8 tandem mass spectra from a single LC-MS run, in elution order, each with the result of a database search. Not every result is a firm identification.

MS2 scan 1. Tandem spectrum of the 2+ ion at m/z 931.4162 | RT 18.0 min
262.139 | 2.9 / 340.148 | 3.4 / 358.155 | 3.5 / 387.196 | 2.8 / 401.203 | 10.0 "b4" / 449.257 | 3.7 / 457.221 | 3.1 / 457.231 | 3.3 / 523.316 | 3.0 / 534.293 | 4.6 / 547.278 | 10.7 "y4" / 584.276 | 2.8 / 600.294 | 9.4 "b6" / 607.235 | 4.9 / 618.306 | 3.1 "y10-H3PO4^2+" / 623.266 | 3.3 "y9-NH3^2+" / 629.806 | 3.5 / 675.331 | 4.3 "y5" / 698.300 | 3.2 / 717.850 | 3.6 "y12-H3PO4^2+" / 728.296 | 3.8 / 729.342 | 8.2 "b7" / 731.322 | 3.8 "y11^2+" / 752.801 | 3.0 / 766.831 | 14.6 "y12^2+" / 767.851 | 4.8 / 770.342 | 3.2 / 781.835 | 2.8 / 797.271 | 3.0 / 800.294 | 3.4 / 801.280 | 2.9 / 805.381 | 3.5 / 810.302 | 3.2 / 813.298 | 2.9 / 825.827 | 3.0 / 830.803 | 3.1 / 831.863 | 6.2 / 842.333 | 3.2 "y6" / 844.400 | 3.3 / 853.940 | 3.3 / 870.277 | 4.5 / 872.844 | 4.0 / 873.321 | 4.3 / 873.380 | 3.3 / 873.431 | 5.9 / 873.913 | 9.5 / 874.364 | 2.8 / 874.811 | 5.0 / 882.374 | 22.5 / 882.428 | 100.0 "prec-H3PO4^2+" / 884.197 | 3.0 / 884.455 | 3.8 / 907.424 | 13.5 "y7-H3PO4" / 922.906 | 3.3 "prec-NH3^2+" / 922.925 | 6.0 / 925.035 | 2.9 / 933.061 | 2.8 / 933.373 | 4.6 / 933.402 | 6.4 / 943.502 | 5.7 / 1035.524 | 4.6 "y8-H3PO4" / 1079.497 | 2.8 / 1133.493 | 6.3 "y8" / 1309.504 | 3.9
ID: SLEAQAEKYS[Phospho]QKEDR
Chance of being right: 99%
Competing matches: none in contention
Elemental formula: C74H121N22O32P | Intensity explained: 50%

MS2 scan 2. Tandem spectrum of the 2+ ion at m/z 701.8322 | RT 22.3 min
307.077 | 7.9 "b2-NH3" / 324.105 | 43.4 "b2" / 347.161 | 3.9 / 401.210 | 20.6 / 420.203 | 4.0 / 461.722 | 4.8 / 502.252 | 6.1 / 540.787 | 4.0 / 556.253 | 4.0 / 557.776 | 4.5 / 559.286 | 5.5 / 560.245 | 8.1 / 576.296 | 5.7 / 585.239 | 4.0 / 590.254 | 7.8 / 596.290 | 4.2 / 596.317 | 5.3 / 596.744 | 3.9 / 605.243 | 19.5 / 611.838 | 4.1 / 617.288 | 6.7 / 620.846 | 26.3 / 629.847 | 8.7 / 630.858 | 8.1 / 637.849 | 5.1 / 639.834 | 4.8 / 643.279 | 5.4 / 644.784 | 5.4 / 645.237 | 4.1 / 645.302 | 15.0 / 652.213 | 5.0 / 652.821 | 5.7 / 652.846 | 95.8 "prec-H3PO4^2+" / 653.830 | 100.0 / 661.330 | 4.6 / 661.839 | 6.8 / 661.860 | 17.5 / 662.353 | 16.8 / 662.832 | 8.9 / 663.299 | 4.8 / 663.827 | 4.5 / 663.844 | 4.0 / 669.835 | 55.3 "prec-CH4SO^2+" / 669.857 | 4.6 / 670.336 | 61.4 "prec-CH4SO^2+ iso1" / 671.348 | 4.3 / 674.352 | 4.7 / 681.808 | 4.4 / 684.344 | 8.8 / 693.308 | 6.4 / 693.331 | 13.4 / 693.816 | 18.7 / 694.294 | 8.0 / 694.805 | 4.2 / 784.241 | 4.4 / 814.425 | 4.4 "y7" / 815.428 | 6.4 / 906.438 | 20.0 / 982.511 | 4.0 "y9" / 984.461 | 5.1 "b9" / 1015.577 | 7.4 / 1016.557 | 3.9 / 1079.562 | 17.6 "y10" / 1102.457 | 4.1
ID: RS[Phospho]PPAPGLQPM[Oxidation]R
Chance of being right: 90%
Competing matches: none in contention
Elemental formula: C56H96N19O19PS | Intensity explained: 37%

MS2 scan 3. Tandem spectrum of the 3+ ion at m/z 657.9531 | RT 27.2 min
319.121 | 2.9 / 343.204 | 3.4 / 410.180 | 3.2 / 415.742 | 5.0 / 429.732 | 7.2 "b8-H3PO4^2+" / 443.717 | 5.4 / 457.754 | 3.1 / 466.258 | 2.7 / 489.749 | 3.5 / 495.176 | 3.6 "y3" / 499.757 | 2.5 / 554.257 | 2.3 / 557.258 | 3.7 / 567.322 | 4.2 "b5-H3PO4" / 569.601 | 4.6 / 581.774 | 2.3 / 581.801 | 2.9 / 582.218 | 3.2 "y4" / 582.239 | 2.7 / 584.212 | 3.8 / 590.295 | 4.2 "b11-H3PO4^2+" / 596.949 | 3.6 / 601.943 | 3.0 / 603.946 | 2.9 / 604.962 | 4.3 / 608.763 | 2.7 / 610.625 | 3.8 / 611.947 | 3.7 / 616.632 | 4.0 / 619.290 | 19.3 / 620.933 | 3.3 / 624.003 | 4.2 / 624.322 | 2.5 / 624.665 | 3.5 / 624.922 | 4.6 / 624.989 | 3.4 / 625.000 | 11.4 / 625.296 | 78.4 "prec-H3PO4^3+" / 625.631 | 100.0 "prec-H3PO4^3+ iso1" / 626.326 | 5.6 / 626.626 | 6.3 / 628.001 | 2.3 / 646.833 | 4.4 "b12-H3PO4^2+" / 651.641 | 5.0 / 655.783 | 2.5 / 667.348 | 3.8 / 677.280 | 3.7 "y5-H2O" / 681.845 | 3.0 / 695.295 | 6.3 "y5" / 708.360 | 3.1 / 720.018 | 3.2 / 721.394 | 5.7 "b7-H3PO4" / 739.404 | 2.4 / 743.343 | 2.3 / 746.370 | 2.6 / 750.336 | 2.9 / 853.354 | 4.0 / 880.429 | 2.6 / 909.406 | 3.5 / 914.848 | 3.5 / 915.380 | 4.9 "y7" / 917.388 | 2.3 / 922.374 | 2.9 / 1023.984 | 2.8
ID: VS[Phospho]RELPGHTGYLSC[Carbamidomethyl]C[Carbamidomethyl]R
Chance of being right: 70%
Competing matches: VSRELPGHT[Phospho]GYLSC[Carbamidomethyl]C[Carbamidomethyl]R (prob. 15%)

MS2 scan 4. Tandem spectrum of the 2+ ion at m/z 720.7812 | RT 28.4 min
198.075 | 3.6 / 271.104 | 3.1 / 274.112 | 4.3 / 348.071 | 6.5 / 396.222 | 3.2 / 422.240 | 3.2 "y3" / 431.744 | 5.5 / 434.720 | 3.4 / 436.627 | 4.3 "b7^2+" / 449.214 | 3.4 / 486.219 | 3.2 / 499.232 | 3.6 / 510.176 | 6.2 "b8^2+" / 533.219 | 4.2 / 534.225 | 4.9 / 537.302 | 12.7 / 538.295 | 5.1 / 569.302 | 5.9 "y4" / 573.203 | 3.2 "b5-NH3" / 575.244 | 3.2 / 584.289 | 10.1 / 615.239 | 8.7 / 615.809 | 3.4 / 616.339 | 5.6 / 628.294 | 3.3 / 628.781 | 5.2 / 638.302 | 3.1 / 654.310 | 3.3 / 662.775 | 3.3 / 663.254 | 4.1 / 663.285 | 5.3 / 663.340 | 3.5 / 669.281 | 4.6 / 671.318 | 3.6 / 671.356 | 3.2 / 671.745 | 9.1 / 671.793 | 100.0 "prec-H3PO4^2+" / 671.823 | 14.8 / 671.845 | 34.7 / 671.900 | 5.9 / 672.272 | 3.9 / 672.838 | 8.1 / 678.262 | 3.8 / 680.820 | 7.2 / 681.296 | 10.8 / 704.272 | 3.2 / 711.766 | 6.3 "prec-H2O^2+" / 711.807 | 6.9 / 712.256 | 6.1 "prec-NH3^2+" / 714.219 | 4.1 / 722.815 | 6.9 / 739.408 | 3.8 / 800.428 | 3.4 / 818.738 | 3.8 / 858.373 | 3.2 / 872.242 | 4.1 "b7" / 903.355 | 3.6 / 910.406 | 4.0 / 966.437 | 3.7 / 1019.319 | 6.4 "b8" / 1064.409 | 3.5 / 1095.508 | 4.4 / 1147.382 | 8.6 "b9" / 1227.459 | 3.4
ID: REGSC[Carbamidomethyl]S[Phospho]DFQFK
Chance of being right: 60%
Competing matches: REGS[Phospho]C[Carbamidomethyl]SDFQFK (prob. 25%)

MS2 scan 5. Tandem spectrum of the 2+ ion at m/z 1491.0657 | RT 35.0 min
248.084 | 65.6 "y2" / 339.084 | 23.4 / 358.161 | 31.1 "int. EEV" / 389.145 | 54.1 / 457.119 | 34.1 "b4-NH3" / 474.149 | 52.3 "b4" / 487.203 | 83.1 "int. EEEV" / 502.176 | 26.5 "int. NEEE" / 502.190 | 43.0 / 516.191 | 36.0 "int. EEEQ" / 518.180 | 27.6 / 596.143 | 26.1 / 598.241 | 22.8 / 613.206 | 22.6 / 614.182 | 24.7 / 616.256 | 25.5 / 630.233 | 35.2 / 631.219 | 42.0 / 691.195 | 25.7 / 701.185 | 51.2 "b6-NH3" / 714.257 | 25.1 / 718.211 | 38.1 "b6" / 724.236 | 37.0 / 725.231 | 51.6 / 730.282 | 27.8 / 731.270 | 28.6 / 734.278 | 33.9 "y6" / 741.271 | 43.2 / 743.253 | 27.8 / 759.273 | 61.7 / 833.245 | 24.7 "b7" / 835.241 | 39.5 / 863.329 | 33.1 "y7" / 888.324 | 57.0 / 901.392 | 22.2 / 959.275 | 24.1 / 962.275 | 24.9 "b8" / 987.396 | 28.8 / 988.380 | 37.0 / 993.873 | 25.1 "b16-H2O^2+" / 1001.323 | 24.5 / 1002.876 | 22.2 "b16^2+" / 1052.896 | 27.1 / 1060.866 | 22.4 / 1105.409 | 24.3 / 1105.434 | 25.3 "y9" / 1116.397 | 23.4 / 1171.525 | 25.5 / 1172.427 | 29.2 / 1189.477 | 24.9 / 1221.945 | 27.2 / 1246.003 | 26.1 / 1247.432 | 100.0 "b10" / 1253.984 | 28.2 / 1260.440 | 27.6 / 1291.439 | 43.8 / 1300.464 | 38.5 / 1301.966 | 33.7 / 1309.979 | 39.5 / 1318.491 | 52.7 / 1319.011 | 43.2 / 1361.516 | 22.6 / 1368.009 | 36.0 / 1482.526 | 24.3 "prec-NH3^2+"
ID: DEDNDEDEERLEEEEQNEEEEVDN
Chance of being right: 90%
Competing matches: none in contention
Elemental formula: C114H169N31O63 | Intensity explained: 33%

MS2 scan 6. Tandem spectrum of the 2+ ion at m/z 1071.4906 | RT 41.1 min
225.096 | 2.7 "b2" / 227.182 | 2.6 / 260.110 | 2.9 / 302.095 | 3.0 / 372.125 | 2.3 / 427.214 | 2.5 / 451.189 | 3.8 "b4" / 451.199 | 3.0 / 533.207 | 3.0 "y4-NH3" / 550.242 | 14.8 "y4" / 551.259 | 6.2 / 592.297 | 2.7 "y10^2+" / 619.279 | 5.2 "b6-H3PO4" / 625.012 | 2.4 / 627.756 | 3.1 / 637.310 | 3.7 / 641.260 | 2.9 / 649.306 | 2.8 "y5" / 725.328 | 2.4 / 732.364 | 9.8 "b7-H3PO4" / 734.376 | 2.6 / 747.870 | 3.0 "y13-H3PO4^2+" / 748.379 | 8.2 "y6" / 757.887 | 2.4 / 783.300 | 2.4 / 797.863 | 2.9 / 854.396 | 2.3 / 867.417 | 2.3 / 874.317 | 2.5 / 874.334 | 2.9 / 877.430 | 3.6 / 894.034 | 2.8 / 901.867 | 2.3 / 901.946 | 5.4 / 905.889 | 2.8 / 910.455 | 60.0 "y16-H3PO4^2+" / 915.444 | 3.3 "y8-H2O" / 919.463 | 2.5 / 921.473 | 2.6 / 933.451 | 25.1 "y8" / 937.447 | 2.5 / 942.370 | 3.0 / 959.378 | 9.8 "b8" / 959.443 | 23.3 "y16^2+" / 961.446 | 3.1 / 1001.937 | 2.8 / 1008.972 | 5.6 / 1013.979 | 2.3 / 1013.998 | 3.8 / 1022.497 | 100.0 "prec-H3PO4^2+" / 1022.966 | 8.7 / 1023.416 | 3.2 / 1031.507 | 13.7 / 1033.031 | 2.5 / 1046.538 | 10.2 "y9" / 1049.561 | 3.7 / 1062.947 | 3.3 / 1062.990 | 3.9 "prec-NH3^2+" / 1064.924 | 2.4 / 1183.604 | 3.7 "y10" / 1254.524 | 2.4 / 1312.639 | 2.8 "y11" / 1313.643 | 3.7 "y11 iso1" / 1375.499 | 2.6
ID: SHPEVS[Phospho]IEHLGQVVQC[Carbamidomethyl]SR
Chance of being right: 99%
Competing matches: none in contention
Elemental formula: C86H141N28O32PS | Intensity explained: 68%

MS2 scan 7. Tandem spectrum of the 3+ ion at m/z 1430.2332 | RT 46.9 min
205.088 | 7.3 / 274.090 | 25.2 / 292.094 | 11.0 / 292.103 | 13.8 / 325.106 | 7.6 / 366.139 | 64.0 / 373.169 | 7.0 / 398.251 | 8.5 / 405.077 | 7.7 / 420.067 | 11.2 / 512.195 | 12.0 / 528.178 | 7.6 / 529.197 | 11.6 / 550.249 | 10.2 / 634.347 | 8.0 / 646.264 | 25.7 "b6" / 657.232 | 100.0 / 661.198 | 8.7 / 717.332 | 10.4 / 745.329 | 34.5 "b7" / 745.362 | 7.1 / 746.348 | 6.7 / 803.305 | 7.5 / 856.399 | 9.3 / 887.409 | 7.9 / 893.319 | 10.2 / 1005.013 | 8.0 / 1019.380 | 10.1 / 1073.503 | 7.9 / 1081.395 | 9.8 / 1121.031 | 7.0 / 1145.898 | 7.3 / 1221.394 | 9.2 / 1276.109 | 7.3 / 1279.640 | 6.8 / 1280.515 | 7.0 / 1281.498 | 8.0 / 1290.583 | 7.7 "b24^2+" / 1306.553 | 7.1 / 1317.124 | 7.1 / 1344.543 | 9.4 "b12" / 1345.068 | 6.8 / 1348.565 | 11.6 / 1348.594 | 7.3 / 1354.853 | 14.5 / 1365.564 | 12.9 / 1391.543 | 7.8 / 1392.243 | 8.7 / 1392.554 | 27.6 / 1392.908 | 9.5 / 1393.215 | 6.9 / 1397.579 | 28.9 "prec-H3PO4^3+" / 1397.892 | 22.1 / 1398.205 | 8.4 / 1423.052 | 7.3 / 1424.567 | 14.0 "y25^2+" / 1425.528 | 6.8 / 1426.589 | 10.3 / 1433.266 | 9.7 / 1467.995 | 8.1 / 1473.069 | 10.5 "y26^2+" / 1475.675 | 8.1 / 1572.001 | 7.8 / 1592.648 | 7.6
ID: VESSENVPS[Phospho]PTHPPVVINAADDDEDDDDQFSEEGDET[Phospho]K
Chance of being right: 35%
Competing matches: VESSENVPS[Phospho]PTHPPVVINAADDDEDDDDQFS[Phospho]EEGDETK (prob. 25%)

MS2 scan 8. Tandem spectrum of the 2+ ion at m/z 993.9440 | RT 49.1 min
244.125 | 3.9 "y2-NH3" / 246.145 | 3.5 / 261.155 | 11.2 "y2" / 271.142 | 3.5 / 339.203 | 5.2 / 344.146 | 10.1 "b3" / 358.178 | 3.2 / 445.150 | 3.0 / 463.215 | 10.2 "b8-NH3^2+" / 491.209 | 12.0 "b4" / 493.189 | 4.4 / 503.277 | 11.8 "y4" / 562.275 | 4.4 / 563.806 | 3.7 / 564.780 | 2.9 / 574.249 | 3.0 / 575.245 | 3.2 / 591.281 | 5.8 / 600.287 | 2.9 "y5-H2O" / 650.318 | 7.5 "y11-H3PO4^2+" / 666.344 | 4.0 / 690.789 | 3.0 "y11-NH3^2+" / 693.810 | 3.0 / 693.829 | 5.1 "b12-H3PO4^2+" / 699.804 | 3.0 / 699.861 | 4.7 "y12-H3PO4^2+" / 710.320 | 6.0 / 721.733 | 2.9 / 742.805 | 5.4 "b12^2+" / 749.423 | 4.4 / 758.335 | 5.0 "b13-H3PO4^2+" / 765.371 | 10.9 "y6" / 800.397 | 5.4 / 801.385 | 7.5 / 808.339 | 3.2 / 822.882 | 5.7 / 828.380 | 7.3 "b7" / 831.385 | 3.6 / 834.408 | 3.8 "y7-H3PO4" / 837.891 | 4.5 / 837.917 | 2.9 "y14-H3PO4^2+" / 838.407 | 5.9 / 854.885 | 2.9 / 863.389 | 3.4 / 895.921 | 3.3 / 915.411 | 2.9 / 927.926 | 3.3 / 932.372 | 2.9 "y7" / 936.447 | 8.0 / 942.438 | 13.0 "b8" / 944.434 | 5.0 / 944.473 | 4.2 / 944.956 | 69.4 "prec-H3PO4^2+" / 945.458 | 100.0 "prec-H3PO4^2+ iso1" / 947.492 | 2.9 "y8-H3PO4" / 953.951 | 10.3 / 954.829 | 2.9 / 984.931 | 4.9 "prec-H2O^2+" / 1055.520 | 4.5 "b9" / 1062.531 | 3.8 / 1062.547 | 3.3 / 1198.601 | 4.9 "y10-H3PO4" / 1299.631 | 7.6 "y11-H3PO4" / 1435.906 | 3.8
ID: VDEFVTHNLS[Phospho]FDEINK
Chance of being right: 99%
Competing matches: none in contention
Elemental formula: C85H128N21O32P | Intensity explained: 67%

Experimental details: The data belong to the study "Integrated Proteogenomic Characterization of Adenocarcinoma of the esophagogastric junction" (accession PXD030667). Source species: Homo sapiens. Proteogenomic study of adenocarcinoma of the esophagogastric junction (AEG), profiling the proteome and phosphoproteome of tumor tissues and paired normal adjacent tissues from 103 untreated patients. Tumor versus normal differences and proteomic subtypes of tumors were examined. The protease here was trypsin. What were the spectra measured on? autoflex.